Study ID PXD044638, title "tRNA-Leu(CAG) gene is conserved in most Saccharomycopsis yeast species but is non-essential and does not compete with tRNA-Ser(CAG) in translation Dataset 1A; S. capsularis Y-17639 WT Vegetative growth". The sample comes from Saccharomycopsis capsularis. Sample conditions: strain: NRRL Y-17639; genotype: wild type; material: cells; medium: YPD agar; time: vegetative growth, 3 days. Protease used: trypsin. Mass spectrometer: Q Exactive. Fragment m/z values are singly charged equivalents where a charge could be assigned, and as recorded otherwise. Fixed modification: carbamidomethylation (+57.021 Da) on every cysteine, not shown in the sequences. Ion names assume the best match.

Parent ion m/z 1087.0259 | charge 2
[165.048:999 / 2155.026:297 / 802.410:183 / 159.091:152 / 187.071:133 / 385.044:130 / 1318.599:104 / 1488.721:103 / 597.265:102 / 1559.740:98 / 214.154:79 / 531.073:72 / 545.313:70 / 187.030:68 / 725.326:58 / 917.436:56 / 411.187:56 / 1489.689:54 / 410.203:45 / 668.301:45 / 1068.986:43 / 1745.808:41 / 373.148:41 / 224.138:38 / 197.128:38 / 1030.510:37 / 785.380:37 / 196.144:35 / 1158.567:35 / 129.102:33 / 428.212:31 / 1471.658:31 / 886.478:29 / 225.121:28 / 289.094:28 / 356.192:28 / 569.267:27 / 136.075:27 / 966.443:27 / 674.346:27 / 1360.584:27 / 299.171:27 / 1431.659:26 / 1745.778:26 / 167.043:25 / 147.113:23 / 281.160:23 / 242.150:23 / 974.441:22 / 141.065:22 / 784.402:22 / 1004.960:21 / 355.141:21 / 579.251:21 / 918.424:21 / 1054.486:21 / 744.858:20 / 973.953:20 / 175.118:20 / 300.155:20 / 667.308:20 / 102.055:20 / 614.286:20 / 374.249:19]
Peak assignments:
147.113,y1 +K
374.249,y3 +AR
545.313,y5 +GN
674.346,y6 +E
802.410,y7 +Q
917.436,y8 +D
1030.510,y9 +L
1158.567,y10 +Q
1318.599,y11 +C
1488.721,y13 +GL
744.858,y13(2+)
1559.740,y14 +A
1745.808,y15 +W
966.443,y17(2+) +GE
242.150,b2 +QL
299.171,b3 +G
428.212,b4 +E
614.286,b5 +W
129.102,y1-H2O
784.402,y7-H2O
785.380,y7-NH3
1471.658,y13-NH3
224.138,b2-H2O
225.121,b2-NH3
281.160,b3-H2O
410.203,b4-H2O
411.187,b4-NH3
597.265,b5-NH3
667.308,b6-H2O
668.301,b6-NH3
725.326,b7-NH3
1004.960,b18-H2O(2+)
214.154,a2
187.071,int(GE)
289.094,int(CQ)
300.155,int(LGE)
373.148,int(GEW)
102.055,immonium E
159.091,immonium W
Sequence: QLGEWAGLCQLDQEGNARK
How sure: 99%
PTMs: only the fixed ones
Elemental formula: C91H145N29O31S
Monoisotopic mass: 2172.0382 Da
Error: -0.4 ppm
Bonds covered: 14 of 18
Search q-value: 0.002
Protein: 40S ribosomal protein S12 (DASC09_016530, A0AAV5QHS4)
Location: 96-114
Order not shown by the fragments: Q1-L2, G7-L8, G15-N16, A17-R18